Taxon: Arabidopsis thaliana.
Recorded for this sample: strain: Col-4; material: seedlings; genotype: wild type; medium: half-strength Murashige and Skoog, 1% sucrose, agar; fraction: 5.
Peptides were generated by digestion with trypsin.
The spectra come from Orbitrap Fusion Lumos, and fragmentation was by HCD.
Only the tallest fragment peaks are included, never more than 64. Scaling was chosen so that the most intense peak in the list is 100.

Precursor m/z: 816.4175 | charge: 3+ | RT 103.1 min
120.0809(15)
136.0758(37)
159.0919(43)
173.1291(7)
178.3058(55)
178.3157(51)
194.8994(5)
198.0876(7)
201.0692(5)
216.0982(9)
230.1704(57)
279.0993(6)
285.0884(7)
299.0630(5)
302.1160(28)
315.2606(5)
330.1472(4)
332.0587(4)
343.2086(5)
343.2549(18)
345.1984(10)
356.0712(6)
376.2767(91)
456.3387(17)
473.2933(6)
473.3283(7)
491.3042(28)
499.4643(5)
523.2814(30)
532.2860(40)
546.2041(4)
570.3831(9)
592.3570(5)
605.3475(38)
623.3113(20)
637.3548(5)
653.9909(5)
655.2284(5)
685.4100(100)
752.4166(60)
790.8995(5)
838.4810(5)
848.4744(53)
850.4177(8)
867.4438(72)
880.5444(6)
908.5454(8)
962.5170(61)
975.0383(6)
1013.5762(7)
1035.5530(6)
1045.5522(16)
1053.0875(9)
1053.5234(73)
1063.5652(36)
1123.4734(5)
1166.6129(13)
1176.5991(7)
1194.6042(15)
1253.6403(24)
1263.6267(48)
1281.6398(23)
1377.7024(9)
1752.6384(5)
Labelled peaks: y1 +K[TMT6plex] 376.28, y2 +D 491.30, y3 +N 605.35, y4 +F 752.42, y5 +D 867.44, y6 +W 1053.52, y7 +I 1166.61, y8 +S 1253.64, b1 +[TMT6plex]-L 343.25, b2 +I 456.34, b3 +N 570.38, b4 +D 685.41, b5 +Y 848.47, b6 +N 962.52, b7 +T 1063.57, b8 +M 1194.60, b9 +S 1281.64, y2-H2O 473.29, y5-NH3 850.42, b7-H2O 1045.55, b8-H2O 1176.60, b9-H2O 1263.63, b10-NH3 1377.70, a1 315.26, int(NT-H2O) 198.09, int(NT) 216.10, int(DY) 279.10, int(WD) 302.12, imm F 120.08, imm Y 136.08, imm W 159.09, cleaved tag 230.17
Top hit: [TMT6plex]-LINDYNTMSIWDFNDK[TMT6plex]
Posterior probability: 0.99
Runners-up: n/a
Formula: C105[13C]8H169N23[15N]2O33S; Calculated monoisotopic mass: 2446.2244 Da; Error: +2.5 ppm; Share of listed intensity explained: 74%; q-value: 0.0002